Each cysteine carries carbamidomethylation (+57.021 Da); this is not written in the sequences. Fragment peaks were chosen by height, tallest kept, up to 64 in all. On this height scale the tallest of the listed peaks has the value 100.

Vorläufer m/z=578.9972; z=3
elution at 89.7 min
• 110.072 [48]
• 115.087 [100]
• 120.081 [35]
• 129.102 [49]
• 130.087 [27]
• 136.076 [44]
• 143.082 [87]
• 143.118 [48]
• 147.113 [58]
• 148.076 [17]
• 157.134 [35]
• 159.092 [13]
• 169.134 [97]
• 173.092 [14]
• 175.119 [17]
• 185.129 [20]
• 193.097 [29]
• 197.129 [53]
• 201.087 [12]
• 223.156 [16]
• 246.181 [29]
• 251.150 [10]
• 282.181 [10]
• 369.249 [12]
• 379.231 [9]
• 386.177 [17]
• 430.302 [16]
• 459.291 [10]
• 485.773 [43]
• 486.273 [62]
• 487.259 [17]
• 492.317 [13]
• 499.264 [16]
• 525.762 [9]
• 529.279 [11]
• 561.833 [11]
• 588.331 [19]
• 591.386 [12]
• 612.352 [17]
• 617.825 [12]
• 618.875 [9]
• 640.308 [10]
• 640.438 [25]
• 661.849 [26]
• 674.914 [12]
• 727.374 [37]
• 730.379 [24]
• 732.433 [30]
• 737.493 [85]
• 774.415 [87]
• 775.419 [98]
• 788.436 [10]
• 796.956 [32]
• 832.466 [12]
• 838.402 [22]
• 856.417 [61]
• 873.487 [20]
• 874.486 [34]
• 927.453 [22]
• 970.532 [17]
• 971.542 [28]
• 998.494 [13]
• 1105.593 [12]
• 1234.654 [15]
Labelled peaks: 147.113 = y1 +K, 246.181 = y2 +V, 430.302 = y4 +AL, 640.438 = y6 +PI, 737.493 = y7 +P, 369.249 = y7²⁺, 561.833 = y10²⁺ +RND, 674.914 = y12²⁺ +LI, 732.433 = y13²⁺ +D, 796.956 = y14²⁺ +E, 832.466 = y15²⁺ +A, 143.082 = b2 +AA, 998.494 = b9, 129.102 = y1-H2O, 130.087 = y1-NH3, 788.436 = y14-NH3²⁺, 115.087 = a2, 282.181 = internal-PIA, 379.231 = internal-PPIA, 386.177 = internal-RND, 492.317 = internal-PPIAL, 499.264 = internal-IRND, 591.386 = internal-PPIALV
Rank 1: AAEDLIRNDPPIALVK (confident, 99%)
Chemical formula: C77H131N21O24
Theoretical neutral mass: 1733.9676 Da
Error: +1.3 ppm
Backbone bonds with an ion: 10 of 15
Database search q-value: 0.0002
Precursor neutral mass: 1733.970 Da
Stretches of unproven order: R7-D9, P11-I12, A13-L14

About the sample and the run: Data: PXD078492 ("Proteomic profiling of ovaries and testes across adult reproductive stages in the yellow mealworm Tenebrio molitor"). Species of origin: Tenebrio molitor. Sample conditions: material: ovary; time: 1 days post-eclosion. Cleaved with trypsin. The mass spectrometer used was Q Exactive HF, with HCD as the fragmentation method.